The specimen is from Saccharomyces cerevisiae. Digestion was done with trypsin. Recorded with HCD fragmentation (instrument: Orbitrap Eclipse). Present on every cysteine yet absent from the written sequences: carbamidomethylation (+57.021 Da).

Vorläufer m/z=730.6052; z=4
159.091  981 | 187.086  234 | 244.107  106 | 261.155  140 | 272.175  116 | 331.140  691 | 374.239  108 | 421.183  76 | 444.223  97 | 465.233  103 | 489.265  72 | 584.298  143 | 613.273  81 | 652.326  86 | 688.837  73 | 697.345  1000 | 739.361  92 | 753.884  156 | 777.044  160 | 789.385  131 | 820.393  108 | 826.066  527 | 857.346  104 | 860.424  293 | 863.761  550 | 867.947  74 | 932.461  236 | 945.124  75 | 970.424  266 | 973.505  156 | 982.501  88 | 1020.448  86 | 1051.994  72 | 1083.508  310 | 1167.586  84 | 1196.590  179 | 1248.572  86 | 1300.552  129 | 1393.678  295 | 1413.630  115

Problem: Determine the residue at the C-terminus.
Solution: Residue: lysine (K).

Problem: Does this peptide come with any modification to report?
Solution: No modifications to list.

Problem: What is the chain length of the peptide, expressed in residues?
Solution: Its length is 25 residues.

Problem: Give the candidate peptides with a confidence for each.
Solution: SGWLFNDHVEDIIPEGHIAHYDLNK
Confidence: very strong, 99%

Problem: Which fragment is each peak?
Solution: 261.155 is y2, 374.239 is y3, 489.265 is y4, 652.326 is y5, 789.385 is y6, 860.424 is y7, 973.505 is y8, 1167.586 is y10, 584.298 is y10(2+), 1393.678 is y12, 697.345 is y12(2+), 465.233 is y12(3+), 753.884 is y13(2+), 867.947 is y15(2+), 932.461 is y16(2+), 777.044 is y20(3+), 826.066 is y21(3+), 863.761 is y22(3+), 331.140 is b3, 444.223 is b4, 1300.552 is b11, 1413.630 is b12, 688.837 is y12-17(2+), 244.107 is internal-GW, 421.183 is internal-PEGH, 159.091 is W immonium

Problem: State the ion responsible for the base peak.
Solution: The peak at m/z 697.345 is y12(2+): the last 12 residues (PEGHIAHYDLNK), charge 2+.

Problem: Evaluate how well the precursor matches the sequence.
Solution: A theoretical m/z of 730.6070 puts the error at -2.4 ppm.

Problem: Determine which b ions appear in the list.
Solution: b3, b4, b11 and b12.